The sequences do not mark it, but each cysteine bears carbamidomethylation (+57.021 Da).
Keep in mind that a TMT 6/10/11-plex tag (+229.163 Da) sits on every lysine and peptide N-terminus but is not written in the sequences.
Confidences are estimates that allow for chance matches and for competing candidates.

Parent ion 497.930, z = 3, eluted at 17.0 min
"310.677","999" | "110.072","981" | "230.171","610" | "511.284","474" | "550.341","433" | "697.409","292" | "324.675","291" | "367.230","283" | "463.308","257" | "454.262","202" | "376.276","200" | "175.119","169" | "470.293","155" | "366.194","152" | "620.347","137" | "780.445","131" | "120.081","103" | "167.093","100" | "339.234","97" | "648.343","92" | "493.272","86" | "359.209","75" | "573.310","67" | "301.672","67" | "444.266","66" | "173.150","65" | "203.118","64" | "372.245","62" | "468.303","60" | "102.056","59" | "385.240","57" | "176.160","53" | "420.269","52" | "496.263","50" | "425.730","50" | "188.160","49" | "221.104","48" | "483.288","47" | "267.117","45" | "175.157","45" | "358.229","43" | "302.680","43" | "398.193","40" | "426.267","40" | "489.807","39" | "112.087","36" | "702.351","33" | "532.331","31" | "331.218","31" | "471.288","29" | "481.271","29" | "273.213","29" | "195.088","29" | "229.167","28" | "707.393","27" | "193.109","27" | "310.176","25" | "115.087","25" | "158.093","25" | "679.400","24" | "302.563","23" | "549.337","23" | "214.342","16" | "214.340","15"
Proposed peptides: {"HSGHM[Oxidation]FSSK": "90%"}
Chemical formula: C59[13C]8H104N16[15N]2O18S
Backbone bonds with an ion: 8 of 8
Order taken from the database: none
Fragment annotation: 110.07 -> Imm-H, 120.08 -> Imm-F, 167.09 -> internal-GH-CO, 195.09 -> internal-GH, 230.17 -> whole tag, 324.68 -> b4^2, 339.23 -> a1, 367.23 -> b1, 376.28 -> y1, 398.19 -> b5^2, 426.27 -> a2, 454.26 -> b2, 463.31 -> y2, 483.29 -> a3, 493.27 -> b3-H2O, 511.28 -> b3, 532.33 -> y3-H2O, 550.34 -> y3, 620.35 -> a4, 648.34 -> b4, 679.40 -> y4-H2O, 697.41 -> y4, 780.45 -> y5-CH4SO

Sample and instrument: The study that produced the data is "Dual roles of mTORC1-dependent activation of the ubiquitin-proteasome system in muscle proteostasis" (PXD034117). Taxonomy: Mus musculus. Recorded for this sample: material: skeletal muscle. Proteolytic enzyme: trypsin. Spectrometer: Q Exactive HF.